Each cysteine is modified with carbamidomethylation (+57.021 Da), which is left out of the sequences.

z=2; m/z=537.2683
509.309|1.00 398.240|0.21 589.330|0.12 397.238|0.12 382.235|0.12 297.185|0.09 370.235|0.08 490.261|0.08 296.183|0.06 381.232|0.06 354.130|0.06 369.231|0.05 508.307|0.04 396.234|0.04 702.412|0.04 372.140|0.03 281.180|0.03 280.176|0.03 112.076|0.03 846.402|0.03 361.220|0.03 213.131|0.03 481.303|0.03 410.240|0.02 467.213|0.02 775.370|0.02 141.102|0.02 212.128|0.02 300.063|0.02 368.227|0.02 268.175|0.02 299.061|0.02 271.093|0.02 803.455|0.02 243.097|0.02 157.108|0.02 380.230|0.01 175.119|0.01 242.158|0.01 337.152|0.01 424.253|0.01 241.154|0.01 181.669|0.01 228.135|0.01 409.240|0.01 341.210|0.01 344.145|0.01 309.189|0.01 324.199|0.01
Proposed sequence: INAGGTADQAR
Posterior probability: 90%
Competing matches: none
Modifications: none
Chemical formula: C42H72N16O17
Calculated mass: 1072.5261 Da
Explained intensity: 3%
Bond coverage: 3 of 10
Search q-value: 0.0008
From protein: Citrate lyase subunit beta-like protein (citE, P9WPE1)
Observed mass: 1072.522 Da
Peaks accounted for: y(1) (175.12), y(8) (775.37), y(9) (846.40), b(2) (228.14), y(1)-H2O (157.11)

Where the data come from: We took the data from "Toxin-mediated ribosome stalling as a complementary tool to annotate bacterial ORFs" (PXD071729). Sampled organism(s): Mycobacterium tuberculosis H37Rv. The peptides result from digestion with trypsin. Run on Orbitrap Eclipse.